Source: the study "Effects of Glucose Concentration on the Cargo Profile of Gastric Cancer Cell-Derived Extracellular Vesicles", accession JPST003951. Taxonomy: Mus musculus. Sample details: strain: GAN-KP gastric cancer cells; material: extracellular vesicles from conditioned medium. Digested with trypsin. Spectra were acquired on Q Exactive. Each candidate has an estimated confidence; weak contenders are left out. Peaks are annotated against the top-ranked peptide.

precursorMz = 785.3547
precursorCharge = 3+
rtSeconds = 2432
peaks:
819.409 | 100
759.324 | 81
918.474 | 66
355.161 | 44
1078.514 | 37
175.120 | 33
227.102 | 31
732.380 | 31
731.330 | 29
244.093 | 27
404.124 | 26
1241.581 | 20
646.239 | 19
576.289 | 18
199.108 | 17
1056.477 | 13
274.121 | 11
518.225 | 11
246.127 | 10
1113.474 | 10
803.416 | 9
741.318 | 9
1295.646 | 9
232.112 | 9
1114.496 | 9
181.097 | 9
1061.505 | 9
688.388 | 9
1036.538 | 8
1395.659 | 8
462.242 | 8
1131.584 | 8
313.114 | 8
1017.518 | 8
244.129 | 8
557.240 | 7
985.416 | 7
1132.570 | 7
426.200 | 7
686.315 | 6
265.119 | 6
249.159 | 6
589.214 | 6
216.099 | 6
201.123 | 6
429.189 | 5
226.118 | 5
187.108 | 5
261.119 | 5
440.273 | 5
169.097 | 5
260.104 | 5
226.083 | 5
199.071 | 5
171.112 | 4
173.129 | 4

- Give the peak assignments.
  * 175.120 = y1
* 462.242 = y3
* 576.289 = y4
* 732.380 = y6
* 819.409 = y7
* 918.474 = y8
* 1078.514 = y9
* 1241.581 = y10
* 429.189 = b4
* 589.214 = b5
* 646.239 = b6
* 759.324 = b7
* 985.416 = b9
* 1113.474 = b10
* 557.240 = b10++
* 274.121 = b3-H2O
* 741.318 = b7-H2O
* 731.330 = a7
* 169.097 = int. VS-H2O
* 171.112 = int. GI
* 187.108 = int. VS
* 199.108 = int. PE-CO
* 216.099 = int. NT
* 226.118 = int. VSG-H2O
* 227.102 = int. PE
* 232.112 = int. C(cam)V-CO
* 244.129 = int. VSG
* 260.104 = int. C(cam)V
* 355.161 = int. PEQ
* 518.225 = int. PEQY

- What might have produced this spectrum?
  #1 FGSHC(cam)GIPEQYC(cam)VSGVNTWR (99%)